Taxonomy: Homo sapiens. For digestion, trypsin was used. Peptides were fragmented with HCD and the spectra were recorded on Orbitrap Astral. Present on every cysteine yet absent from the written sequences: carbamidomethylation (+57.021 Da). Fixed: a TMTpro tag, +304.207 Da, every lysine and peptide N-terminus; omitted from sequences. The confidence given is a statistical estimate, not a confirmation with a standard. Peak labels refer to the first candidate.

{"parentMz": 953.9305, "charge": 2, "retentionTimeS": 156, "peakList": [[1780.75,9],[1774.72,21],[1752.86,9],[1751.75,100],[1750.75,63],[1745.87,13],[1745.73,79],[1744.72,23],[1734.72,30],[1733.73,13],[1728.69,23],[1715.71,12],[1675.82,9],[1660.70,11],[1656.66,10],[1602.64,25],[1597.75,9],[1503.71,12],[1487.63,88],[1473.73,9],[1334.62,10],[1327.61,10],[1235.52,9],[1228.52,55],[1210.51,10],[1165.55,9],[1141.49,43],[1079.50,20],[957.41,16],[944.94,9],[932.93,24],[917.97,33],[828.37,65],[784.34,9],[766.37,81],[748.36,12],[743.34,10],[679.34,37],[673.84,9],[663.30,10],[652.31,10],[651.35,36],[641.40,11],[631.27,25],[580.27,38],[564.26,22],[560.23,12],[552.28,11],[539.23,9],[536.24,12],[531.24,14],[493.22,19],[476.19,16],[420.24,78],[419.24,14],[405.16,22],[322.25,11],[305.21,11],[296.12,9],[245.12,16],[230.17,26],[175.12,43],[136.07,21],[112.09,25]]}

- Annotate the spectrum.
  m/z 175.12: y1
m/z 493.22: y4
m/z 564.26: y5
m/z 828.37: y7
m/z 957.41: y8
m/z 1141.49: y10
m/z 1228.52: y11
m/z 1327.61: y12
m/z 1487.63: y13
m/z 420.24: b1
m/z 580.27: b2
m/z 679.34: b3
m/z 766.37: b4
m/z 1079.50: b7
m/z 245.12: y2-17
m/z 405.16: y3-17
m/z 476.19: y4-17
m/z 1210.51: y11-18
m/z 748.36: b4-18
m/z 552.28: a2
m/z 651.35: a3
m/z 944.94: prec-18^2+
m/z 112.09: imm(R-17)
m/z 136.07: imm(Y)
m/z 305.21: cleaved tag

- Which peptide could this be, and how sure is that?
  DCVSPSEYTAACSR
Match probability: 99%
Alternative assignments: none

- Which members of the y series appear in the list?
  y1, y4, y5, y7, y8, y10, y11, y12 and y13.

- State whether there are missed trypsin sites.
  Count: 0.

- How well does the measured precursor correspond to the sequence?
  Expected m/z 953.9334; deviation -3.0 ppm.